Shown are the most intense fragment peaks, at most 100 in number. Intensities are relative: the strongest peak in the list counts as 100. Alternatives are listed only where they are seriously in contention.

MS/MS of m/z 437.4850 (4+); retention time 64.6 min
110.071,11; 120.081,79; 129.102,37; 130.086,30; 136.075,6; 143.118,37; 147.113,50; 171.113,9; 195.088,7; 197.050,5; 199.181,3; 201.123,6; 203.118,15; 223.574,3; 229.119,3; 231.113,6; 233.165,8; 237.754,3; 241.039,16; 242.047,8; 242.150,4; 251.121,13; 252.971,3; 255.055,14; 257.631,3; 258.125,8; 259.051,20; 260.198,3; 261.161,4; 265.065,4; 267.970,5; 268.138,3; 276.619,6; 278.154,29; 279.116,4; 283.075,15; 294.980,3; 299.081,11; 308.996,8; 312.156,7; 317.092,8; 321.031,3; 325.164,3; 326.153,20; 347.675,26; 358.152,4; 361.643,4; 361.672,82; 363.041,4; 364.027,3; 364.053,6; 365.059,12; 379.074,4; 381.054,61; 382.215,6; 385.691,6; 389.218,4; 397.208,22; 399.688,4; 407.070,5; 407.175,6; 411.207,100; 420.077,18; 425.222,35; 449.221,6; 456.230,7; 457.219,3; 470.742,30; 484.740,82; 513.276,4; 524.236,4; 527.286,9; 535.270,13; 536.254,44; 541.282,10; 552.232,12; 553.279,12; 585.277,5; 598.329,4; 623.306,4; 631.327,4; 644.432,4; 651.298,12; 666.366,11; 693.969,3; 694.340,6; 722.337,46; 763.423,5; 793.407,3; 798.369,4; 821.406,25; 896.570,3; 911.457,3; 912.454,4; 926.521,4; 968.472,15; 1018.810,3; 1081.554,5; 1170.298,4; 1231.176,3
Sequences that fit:
  AVGHGYHVFILQFMK (confidence 99%)
Modified residues: none; Formula: C84H123N21O18S; Theoretical neutral mass: 1745.9076 Da; Error: +1.9 ppm; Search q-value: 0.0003; Observed mass: 1745.911 Da; Order not fixed by the main ion series: A1-V2, G3-Y6
Peaks accounted for:
y1+ 147.113
y2+ 278.154
y3+ 425.222
y4+ 553.279
y5+ 666.366
y7+ 926.521
b2+ 171.113
b6+ 585.277
b7+ 722.337
b7++ 361.672
b8+ 821.406
b8++ 411.207
b9+ 968.472
b9++ 484.740
b10+ 1081.554
b10++ 541.282
y1-H2O+ 129.102
y1-NH3+ 130.086
y4-H2O+ 535.270
y4-NH3+ 536.254
a2+ 143.118
a7+ 694.340
a8+ 793.407
int GH 195.088
int FI-CO 233.165
int LQ 242.150
int FM-CO 251.121
int FI 261.161
int FM 279.116
int HGY 358.152
int LQF 389.218
int QFM 407.175
int GYHV 457.219
imm H 110.071
imm F 120.081
imm Y 136.075

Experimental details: Proteins were digested with trypsin. These are HCD spectra acquired on Orbitrap Exploris 480.